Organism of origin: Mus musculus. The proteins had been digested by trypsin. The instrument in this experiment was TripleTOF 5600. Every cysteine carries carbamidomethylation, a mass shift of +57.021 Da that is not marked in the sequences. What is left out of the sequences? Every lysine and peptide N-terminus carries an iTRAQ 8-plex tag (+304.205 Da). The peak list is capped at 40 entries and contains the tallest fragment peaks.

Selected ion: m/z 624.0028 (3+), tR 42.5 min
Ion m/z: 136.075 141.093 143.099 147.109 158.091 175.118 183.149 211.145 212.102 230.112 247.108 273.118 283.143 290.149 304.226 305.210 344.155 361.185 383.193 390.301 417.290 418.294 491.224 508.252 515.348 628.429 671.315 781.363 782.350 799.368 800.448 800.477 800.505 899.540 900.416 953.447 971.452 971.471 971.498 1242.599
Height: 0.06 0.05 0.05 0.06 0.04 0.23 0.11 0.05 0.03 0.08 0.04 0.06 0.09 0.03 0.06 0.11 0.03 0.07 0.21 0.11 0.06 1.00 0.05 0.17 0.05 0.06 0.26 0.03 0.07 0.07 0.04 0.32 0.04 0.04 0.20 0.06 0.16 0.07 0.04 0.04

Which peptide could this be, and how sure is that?
- LPIGDVATQYFADR (high)

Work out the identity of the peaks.
175.118 y(1), 290.149 y(2), 361.185 y(3), 508.252 y(4), 671.315 y(5), 799.368 y(6), 900.416 y(7), 971.452 y(8), 418.294 b(1), 515.348 b(2), 628.429 b(3), 800.477 b(5), 899.540 b(6), 158.091 y(1)-NH3, 273.118 y(2)-NH3, 344.155 y(3)-NH3, 491.224 y(4)-NH3, 781.363 y(6)-H2O, 782.350 y(6)-NH3, 953.447 y(8)-H2O, 390.301 a(1), 183.149 int(PI-CO), 211.145 int(PI), 212.102 int(TQ-H2O), 230.112 int(TQ), 383.193 int(PIGD), 136.075 imm(Y), 305.210 intact tag

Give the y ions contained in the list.
y1, y2, y3, y4, y5, y6, y7 and y8.

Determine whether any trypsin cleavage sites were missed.
No, none.

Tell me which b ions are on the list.
b1, b2, b3, b5 and b6.